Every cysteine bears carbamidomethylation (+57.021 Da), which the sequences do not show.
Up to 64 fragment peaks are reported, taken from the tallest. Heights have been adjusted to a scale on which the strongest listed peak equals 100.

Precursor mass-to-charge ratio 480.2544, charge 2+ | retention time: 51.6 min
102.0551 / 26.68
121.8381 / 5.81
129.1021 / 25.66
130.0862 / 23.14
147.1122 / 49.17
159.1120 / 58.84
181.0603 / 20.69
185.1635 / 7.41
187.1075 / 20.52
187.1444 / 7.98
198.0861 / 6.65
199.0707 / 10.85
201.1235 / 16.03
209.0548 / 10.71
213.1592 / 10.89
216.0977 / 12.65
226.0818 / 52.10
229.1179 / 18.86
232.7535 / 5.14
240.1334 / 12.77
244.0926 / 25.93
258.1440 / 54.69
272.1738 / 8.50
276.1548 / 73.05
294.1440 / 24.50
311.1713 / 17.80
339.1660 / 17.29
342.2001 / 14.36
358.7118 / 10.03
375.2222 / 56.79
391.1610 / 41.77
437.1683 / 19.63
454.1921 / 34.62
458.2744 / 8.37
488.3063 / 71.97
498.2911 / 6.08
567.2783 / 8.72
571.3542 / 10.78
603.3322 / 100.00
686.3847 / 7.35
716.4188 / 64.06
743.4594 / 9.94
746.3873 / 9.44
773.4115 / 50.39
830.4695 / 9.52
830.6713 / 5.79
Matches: {"ENLDLVEK": "confident, 99%"}
Mods: none
Theoretical neutral mass: 958.4971 Da
Matched intensity: 67%
Bond coverage: 6 of 7
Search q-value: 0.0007
Observed mass: 958.494 Da
Order not fixed by the main ion series: E1-N2
Fragment matches: 603.3322 = y5, 276.1548 = y2, 488.3063 = y4, 716.4188 = y6, 375.2222 = y3, 258.1440 = y2-H2O, 226.0818 = b2-H2O, 147.1122 = y1, 454.1921 = b4-H2O, 102.0551 = a1, 244.0926 = b2, 129.1021 = y1-H2O, 130.0862 = y1-NH3, 229.1179 = int(LD), 339.1660 = b3-H2O, 201.1235 = int(LD-CO), 342.2001 = int(LDL), 216.0977 = a2, 213.1592 = int(LV), 358.7118 = y6²⁺, 567.2783 = b5-H2O, 185.1635 = int(LV-CO)

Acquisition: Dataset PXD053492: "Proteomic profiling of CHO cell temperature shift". Sample from Cricetulus griseus. Sample details: strain: CHO-K1 (monoclonal antibody producing); material: cells; medium: SFM-II; treatment: temperature shift to 31 °C. Enzyme: trypsin. Recorded with HCD fragmentation (instrument: Orbitrap Eclipse).